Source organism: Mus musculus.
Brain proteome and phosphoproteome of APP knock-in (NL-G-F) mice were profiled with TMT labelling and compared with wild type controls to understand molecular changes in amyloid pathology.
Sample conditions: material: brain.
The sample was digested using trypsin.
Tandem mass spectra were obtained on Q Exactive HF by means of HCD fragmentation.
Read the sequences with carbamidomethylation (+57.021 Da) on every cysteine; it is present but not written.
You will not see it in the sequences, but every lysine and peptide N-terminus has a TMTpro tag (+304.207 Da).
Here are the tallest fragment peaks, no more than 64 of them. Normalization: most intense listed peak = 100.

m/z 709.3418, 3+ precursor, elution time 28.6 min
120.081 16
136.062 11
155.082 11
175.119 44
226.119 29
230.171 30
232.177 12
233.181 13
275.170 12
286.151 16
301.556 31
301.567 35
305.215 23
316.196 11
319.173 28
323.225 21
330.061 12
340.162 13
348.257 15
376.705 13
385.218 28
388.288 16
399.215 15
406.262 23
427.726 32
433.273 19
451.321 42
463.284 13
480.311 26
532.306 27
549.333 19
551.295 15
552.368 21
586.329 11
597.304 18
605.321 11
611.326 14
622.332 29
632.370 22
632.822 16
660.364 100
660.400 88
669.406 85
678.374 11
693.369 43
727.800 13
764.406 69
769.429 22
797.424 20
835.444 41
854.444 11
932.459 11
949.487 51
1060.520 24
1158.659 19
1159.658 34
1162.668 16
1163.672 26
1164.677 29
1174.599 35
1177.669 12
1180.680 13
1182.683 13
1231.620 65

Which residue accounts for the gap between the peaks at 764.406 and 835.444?
It works out to 71.038, which fits alanine (A) (residue mass 71.037).

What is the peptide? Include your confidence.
{"TGS[+79.9663]QHGPQNAAAATFQR": "99%"}

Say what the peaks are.
y_1 (175.12), y_4 (551.30), y_5 (622.33), y_6 (693.37), y_7 (764.41), y_8 (835.44), y_9 (949.49), y_11 (1174.60), y_12 (1231.62), b_1 (406.26), b_2 (463.28), y_2-NH3 (286.15), y_9-NH3 (932.46), y_10-NH3 (1060.52), b_3-H3PO4 (532.31), b_4-H3PO4 (660.36), b_5-H3PO4 (797.42), b_5-H3PO4(2+) (399.22), b_6-H3PO4 (854.44), b_6-H3PO4(2+) (427.73), b_9-H3PO4(2+) (597.30), b_10-H3PO4(2+) (632.82), internal-GP (155.08), internal-PQ (226.12), internal-PQN (340.16), imm. F (120.08), tag ion (305.22)

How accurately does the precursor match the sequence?
The error is +0.4 ppm relative to the theoretical m/z of 709.3415.

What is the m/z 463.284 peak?
At m/z 463.284 the ion is b_2, which denotes the first 2 residues (TG), charge 1+.